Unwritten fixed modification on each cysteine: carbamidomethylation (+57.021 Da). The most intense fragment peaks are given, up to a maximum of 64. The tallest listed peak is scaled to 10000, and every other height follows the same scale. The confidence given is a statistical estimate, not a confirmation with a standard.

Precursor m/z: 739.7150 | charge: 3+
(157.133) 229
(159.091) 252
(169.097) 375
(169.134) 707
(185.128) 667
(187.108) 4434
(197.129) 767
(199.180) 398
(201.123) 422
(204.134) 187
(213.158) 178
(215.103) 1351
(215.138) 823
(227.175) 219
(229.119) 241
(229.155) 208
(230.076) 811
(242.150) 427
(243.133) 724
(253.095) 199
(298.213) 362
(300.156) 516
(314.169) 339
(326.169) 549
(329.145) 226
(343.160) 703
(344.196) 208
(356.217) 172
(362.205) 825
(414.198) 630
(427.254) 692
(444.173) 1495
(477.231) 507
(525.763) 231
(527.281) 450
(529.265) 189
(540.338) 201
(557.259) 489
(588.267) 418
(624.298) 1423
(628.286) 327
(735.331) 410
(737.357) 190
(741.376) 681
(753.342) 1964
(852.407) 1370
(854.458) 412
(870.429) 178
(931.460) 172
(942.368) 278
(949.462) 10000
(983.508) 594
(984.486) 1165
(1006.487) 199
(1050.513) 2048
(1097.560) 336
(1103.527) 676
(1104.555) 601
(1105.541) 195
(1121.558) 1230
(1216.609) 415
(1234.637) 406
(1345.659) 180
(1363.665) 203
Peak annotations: 157.133 int(IA-CO), 169.134 int(PV-CO), 185.128 int(IA), 187.108 a2, 197.129 int(PV), 199.180 int(LI-CO), 201.123 int(DI-CO), 204.134 y2, 215.103 b2, 215.138 int(IE-CO), 227.175 int(LI), 229.119 int(DI), 230.076 int(ND), 243.133 int(IE), 298.213 int(IAL), 300.156 int(DIA), 314.169 int(ELA), 326.169 int(PVE), 329.145 b3, 343.160 int(NDI), 344.196 y4-H2O, 356.217 int(LIE), 362.205 y4, 414.198 int(NDIA), 427.254 int(ALIE), 444.173 b4, 477.231 y5, 525.763 y10(2+), 529.265 a5, 557.259 b5, 588.267 int(PVEFD), 624.298 y6, 628.286 b6, 735.331 y7-H2O, 741.376 b7, 753.342 y7, 852.407 y8, 854.458 b8, 931.460 y9-H2O, 949.462 y9, 983.508 b9, 1050.513 y10, 1103.527 y11-H2O, 1121.558 y11, 1216.609 y12-H2O, 1234.637 y12, 1345.659 y13-H2O, 1363.665 y13
Proposed sequence: DVNDIALIELATPVEFDSAGK
ID confidence: 0.99
Not ruled out: none
PTMs: none
Formula: C98H157N23O35
Calculated mass: 2216.1212 Da
Share of listed intensity explained: 89%
Source protein: Peptidase S1 domain-containing protein (NEMVEDRAFT_v1g25829, A7RW60)
Position in protein: 90-110

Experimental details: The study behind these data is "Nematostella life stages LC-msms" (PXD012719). Taxon: Nematostella vectensis. Proteins were cut into peptides with trypsin. The instrument used was Q Exactive. Fragments with a clear isotope pattern were recalculated as singly charged ions.